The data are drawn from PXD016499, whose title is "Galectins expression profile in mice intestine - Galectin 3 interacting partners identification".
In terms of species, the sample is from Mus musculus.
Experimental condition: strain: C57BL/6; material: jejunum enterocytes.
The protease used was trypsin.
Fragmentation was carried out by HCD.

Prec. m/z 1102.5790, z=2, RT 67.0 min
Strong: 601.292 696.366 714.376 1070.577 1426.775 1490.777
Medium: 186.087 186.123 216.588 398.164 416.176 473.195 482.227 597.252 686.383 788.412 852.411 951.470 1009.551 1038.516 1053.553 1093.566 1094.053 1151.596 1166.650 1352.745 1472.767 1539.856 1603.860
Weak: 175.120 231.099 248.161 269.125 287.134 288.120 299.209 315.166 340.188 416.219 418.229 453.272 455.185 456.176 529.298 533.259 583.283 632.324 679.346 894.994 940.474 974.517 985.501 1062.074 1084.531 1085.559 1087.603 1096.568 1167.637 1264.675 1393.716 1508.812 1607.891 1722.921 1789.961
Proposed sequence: GQTEGKIPELLSVGVVDSM(+15.99)TK
Posterior probability: 99%
Molecular formula: C94H162N24O34S; Calculated mass: 2203.1406 Da; Precursor error: +1.3 ppm; From protein: Leukocyte elastase inhibitor A (Serpinb1a, Q9D154); Protein's organism: Mus musculus; Order not fixed by the main ion series: G1-Q2, G14-V15, S18-M19, T20-K21
Ion assignments: 186.09 b2 | 186.12 int GK | 231.10 int TE | 248.16 y2 | 269.13 b3-H2O | 287.13 b3 | 288.12 int TEG | 299.21 int GKI | 315.17 int EGK | 340.19 int IPE | 398.16 b4-H2O | 416.18 b4 | 418.23 y4-CH4SO | 453.27 int IPEL | 455.19 b5-H2O | 456.18 b5-NH3 | 473.20 b5 | 482.23 y4 | 533.26 y5-CH4SO | 583.28 b6-H2O | 597.25 y5 | 601.29 b6 | 632.32 y6-CH4SO | 686.38 a7 | 696.37 b7-H2O | 714.38 b7 | 788.41 y8-CH4SO | 852.41 y8 | 894.99 y17(2+) | 940.47 b9 | 951.47 y9 | 974.52 y10-CH4SO | 1038.52 y10 | 1053.55 b10 | 1070.58 precursor-CH4SO(2+) | 1087.60 y11-CH4SO | 1093.57 precursor-H2O(2+) | 1094.05 precursor-NH3(2+) | 1151.60 y11 | 1166.65 b11 | 1264.68 y12 | 1352.75 b13 | 1393.72 y13 | 1426.78 y14-CH4SO | 1472.77 y14-H2O | 1490.78 y14 | 1508.81 b15 | 1539.86 y15-CH4SO | 1603.86 y15 | 1607.89 b16 | 1722.92 b17